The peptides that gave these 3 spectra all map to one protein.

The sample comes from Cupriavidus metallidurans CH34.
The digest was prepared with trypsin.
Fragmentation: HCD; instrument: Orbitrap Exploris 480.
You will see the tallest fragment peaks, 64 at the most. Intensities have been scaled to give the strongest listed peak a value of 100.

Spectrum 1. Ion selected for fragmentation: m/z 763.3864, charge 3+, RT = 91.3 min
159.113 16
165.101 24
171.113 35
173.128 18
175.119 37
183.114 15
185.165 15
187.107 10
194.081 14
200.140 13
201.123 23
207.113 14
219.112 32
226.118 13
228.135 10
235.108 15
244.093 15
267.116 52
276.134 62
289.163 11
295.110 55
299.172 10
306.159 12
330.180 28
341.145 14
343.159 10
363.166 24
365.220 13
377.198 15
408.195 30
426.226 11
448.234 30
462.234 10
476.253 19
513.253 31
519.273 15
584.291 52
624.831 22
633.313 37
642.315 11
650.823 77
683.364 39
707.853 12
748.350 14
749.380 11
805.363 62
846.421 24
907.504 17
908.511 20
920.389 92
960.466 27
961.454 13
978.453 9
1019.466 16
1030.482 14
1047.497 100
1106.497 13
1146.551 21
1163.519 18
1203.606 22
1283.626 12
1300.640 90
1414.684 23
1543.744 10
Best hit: LSFQVAVENPGVSNYVASHNR
Confidence: 0.99
Peak identities:
ion	m/z
VS-CO internal	159.113
VA internal	171.113
a2	173.128
y1	175.119
b2-H2O	183.114
VS internal	187.107
QV-CO internal	200.140
b2	201.123
SF-CO internal	207.113
QV internal	228.135
SF internal	235.108
EN internal	244.093
FQ internal	276.134
y2	289.163
QVA internal	299.172
b3-H2O	330.180
ENP internal	341.145
VEN internal	343.159
SFQ internal	363.166
y3	426.226
SFQV internal	462.234
b4	476.253
y4	513.253
y5	584.291
y12-NH3++	642.315
y12++	650.823
y6	683.364
y13++	707.853
y7	846.421
y8	960.466
y9-NH3	1030.482
y9	1047.497
y10	1146.551
y12-NH3	1283.626
y12	1300.640
y13	1414.684
y14	1543.744
Likely also present: YMLVDGQGNFGSVDGDNAAAMR [z=3] - b2 295.110, y2 306.159, y3 377.198, b3 408.195, y4 448.234, y5 519.273, y6 633.313, y8 805.363, y9 920.389, y10 1019.466, y11 1106.497, y12 1163.519

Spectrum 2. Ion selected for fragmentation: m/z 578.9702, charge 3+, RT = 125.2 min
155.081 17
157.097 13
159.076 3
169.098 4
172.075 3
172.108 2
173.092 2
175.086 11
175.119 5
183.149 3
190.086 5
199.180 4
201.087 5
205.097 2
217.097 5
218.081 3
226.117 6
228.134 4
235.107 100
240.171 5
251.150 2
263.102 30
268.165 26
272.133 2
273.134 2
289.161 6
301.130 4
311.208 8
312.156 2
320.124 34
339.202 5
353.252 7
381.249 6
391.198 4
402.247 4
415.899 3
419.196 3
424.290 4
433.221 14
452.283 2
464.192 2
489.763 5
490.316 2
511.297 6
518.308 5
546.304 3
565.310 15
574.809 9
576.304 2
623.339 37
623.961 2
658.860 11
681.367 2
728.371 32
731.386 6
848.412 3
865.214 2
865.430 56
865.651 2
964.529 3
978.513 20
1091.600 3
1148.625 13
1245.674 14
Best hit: DFGVAPGLIHYYLGGR
Confidence: 0.99
Peak identities:
ion	m/z
PG internal	155.081
GV internal	157.097
AP internal	169.098
y1	175.119
FG internal	205.097
APG internal	226.117
GVA internal	228.134
a2	235.107
IH internal	251.150
b2	263.102
VAP internal	268.165
y3-NH3	272.133
HY-CO internal	273.134
y3	289.161
HY internal	301.130
b3	320.124
APGL internal	339.202
PGLI internal	381.249
a4	391.198
y4	402.247
b4	419.196
y7++	433.221
HYY internal	464.192
y8++	489.763
PGLIH internal	518.308
y9++	546.304
y5	565.310
y10++	574.809
y11++	623.339
y12++	658.860
PGLIHY internal	681.367
y6	728.371
y7-NH3	848.412
y7	865.430
y8	978.513
y9	1091.600
y10	1148.625
y11	1245.674

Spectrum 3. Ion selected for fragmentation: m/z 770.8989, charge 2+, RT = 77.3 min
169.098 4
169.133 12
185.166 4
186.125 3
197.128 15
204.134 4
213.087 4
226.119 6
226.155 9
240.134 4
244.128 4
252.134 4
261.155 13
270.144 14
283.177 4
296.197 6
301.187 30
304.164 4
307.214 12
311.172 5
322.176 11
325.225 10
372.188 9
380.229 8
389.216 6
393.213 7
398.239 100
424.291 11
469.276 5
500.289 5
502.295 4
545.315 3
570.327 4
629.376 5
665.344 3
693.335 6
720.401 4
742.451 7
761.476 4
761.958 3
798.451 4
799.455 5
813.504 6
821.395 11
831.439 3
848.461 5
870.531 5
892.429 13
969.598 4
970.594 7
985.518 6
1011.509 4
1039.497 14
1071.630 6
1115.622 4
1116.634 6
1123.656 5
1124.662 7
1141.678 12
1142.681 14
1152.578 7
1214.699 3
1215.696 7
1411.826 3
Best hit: (pyro)-QLPAYHQAFIQNK
Confidence: 0.99
Peak identities:
ion	m/z
a2	197.128
y2-NH3	244.128
y2	261.155
b3-H2O	304.164
b3	322.176
y3-NH3	372.188
y3	389.216
b4	393.213
y4	502.295
b6	693.335
y6	720.401
b7	821.395
y7-NH3	831.439
y7	848.461
b8	892.429
y8	985.518
a9	1011.509
b9	1039.497
b10	1152.578
Likely also present: KPVVGFIAGVTAPPGK [z=2] - y2 204.134, b2 226.155, y3 301.187, b3 325.225, y4 398.239, b4 424.291, y5 469.276, y6 570.327

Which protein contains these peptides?
Transcriptional regulator, TetR family (Rmet_3783, Q1LGS3).

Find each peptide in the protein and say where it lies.
DFGVAPGLIHYYLGGR (94-109), LSFQVAVENPGVSNYVASHNR (145-165), QLPAYHQAFIQNK (223-235).

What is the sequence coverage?
17% (50 of 292 residues).